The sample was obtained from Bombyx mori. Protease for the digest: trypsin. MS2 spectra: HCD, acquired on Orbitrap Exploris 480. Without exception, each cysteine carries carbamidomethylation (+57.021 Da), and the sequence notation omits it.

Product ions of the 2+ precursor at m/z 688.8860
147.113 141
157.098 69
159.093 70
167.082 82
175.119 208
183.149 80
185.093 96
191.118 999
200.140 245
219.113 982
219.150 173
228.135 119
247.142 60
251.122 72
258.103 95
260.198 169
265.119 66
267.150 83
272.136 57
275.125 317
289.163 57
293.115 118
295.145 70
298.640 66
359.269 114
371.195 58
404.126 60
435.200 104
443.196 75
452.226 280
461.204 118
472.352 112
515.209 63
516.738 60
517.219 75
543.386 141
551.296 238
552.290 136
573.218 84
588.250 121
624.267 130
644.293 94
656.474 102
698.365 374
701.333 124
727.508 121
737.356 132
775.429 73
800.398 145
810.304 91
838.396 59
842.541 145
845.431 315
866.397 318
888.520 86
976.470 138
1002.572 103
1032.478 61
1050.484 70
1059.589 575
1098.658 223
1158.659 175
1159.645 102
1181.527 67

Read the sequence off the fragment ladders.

At charge 2+, a precursor m/z of 688.8860 gives a neutral mass of 1375.757 Da.

For the y series, read from the C-terminus and start from water plus a proton (19.018):
y1 147.113: +128.095 = K
y2 260.198: +113.085 = L/I
y3 359.269: +99.071 = V
y4 472.352: +113.083 = L/I
y5 543.386: +71.034 = A
y6 656.474: +113.088 = L/I
y7 727.508: +71.034 = A
y8 842.541: +115.033 = D
y9 1002.572: +160.031 = C(+57.02)
y10 1059.589: +57.017 = G
y11 1158.659: +99.070 = V
What is left from the last y ion to MH+: 218.11 = possibly A + F (order not shown)

From these steps alone: (218.11 Da)VGCDALALVLK. Read L as L or I.

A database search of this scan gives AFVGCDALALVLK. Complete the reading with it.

218.11 Da is AF, whose residues add up to 218.106.
Its calculated mass is 1375.753 Da, and the precursor gives 1375.757.

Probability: 0.99
Matched peaks:
y_1: 147.11
a_2: 191.12
b_2: 219.11
y_2: 260.20
y_3: 359.27
int. DALA: 371.20
int. GCDA: 404.13
y_4: 472.35
b_5-H2O: 517.22
y_5: 543.39
y_6: 656.47
y_7: 727.51
y_8: 842.54
y_9: 1002.57
y_10: 1059.59
y_11: 1158.66
Looks chimeric with: HHWYLEPSMYESDVMFFVYNR, 4+, precursor 688.31. Ions: y_1 175.12, b_2 275.13, y_2 289.16, y_3 452.23, b_3 461.20, y_4 551.30, b_4 624.27, y_5 698.37, b_5 737.36, y_6 845.43, b_6 866.40, y_7 976.47, b_8 1050.48, b_9 1181.53